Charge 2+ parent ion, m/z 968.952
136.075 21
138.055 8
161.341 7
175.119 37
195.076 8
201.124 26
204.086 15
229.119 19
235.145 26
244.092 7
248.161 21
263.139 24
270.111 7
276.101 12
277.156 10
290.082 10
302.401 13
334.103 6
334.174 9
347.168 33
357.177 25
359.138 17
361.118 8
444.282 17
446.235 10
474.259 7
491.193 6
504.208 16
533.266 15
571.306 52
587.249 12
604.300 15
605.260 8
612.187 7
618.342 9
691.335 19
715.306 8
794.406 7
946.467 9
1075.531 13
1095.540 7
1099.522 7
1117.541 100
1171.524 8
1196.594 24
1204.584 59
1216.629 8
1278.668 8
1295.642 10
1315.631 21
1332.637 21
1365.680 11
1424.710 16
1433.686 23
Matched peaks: y1+ = 175.12 | y3+ = 347.17 | y4+ = 446.24 | y5+ = 533.27 | y6+ = 604.30 | y7+ = 691.34 | y11+ = 1117.54 | y12+ = 1204.58 | y13+ = 1332.64 | y14+ = 1433.69 | b2+ = 229.12 | b3+ = 357.18 | b4+ = 504.21 | b5+ = 605.26 | y11-H2O+ = 1099.52 | b5-H2O+ = 587.25 | b6-H2O+ = 715.31 | a2+ = 201.12 | internal QM[Oxidation] = 276.10
Candidate: DIQM[Oxidation]TQSPS[Formyl]TLSASVGDR
Estimated confidence: 0.50
Runners-up: DIQM[Oxidation]TQSPST[Formyl]LSASVGDR (confidence 0.35)
Precursor neutral mass: 1935.889 Da

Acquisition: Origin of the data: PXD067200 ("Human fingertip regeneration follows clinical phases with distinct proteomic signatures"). Sample origin: Homo sapiens. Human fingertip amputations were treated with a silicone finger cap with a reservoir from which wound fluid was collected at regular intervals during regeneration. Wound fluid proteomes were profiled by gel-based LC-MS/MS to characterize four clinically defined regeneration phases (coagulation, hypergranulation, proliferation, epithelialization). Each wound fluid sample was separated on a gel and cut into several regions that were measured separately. Sample details: material: wound fluid; clinical group: fingertip amputation wound; treatment: silicone finger cap. Protein cleavage by trypsin. Acquisition instrument: Q Exactive HF.